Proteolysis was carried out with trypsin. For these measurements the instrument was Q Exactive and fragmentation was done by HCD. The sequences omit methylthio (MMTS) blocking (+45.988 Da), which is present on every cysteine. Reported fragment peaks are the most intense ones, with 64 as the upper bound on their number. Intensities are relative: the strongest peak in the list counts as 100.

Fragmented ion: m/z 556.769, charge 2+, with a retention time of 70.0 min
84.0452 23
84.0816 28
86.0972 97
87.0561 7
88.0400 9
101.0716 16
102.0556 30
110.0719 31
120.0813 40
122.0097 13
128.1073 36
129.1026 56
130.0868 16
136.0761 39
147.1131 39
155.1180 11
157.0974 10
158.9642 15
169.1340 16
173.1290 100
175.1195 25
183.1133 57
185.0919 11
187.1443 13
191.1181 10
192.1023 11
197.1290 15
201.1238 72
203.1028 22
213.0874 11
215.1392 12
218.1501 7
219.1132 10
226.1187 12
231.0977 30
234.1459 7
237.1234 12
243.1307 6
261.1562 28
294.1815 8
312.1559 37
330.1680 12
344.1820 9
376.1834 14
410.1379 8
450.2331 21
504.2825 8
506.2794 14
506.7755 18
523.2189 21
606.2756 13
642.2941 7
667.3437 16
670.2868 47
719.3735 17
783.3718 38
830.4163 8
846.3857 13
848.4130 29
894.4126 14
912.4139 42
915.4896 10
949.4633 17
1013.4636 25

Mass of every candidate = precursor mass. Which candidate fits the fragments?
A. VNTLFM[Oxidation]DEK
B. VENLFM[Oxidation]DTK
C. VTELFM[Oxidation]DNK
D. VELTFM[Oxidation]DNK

Answer: C
b and y ions that find a matching peak: 2 for A, 2 for B, 10 for C and 6 for D.

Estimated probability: 99%
Peak labels:
* 173.1290 = a2
* 86.0972 = immonium L/I
* 201.1238 = b2
* 183.1133 = b2-H2O
* 129.1026 = y1-H2O
* 670.2868 = y5
* 912.4139 = y7
* 120.0813 = immonium F
* 147.1131 = y1
* 783.3718 = y6
* 312.1559 = b3-H2O
* 231.0977 = int TE
* 102.0556 = immonium E
* 848.4130 = y7-CH4SO
* 84.0816 = immonium K-NH3
* 261.1562 = y2
* 1013.4636 = y8
* 84.0452 = immonium E-H2O
* 203.1028 = int TE-CO
* 523.2189 = y4
* 949.4633 = y8-CH4SO
* 719.3735 = y6-CH4SO
* 130.0868 = y1-NH3
* 894.4126 = y7-H2O
* 376.1834 = y3
* 330.1680 = b3
* 213.0874 = int TE-H2O
* 88.0400 = immonium D
* 344.1820 = int TEL
* 410.1379 = int FM[Oxidation]D
* 87.0561 = immonium N